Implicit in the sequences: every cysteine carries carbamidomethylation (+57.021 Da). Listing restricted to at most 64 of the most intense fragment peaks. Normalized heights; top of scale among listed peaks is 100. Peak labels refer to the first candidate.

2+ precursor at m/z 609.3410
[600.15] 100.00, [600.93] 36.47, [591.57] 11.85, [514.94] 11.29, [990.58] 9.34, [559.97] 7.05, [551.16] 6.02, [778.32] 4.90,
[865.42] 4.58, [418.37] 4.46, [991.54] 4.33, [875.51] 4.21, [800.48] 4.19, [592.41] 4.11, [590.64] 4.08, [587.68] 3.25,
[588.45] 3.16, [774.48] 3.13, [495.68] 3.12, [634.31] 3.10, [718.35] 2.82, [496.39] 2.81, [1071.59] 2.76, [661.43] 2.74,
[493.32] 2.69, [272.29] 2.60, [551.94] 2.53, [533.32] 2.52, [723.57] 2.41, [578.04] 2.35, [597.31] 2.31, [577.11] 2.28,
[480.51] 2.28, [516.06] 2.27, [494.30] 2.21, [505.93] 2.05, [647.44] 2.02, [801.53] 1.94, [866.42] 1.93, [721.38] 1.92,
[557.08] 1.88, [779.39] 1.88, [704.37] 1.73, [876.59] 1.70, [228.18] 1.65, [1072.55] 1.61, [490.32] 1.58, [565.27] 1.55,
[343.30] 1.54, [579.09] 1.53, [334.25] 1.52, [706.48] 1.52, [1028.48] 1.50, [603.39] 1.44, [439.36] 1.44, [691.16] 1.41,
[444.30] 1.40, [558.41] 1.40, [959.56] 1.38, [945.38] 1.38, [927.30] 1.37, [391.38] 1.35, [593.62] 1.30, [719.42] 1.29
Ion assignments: 418.37 = y4, 533.32 = y5 +D, 661.43 = y6 +K, 774.48 = y7 +L, 875.51 = y8 +T, 990.58 = y9 +D, 559.97 = y10(2+) +Q, 800.48 = b7, 1071.59 = b10 +SLA, 600.15 = prec-H2O(2+), 801.53 = b7 iso1, 876.59 = y8 iso1, 991.54 = y9 iso1, 1072.55 = b10 iso1
Likeliest peptide: VQDTLKDSLAK
Posterior probability: 99%
Other possibilities: none in contention
Share of listed intensity explained: 47% | Protein's organism: Magallana gigas | Order not shown by the fragments: S8-A10

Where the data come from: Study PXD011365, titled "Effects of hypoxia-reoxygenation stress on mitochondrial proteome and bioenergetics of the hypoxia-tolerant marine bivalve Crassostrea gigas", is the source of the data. Organism of origin: Magallana gigas. Conditions of this sample: material: gill mitochondria; extract: phosphoprotein-enriched mitochondrial proteins. Digestion enzyme: trypsin. Low-resolution MS/MS; allow 0.5 m/z on fragment masses.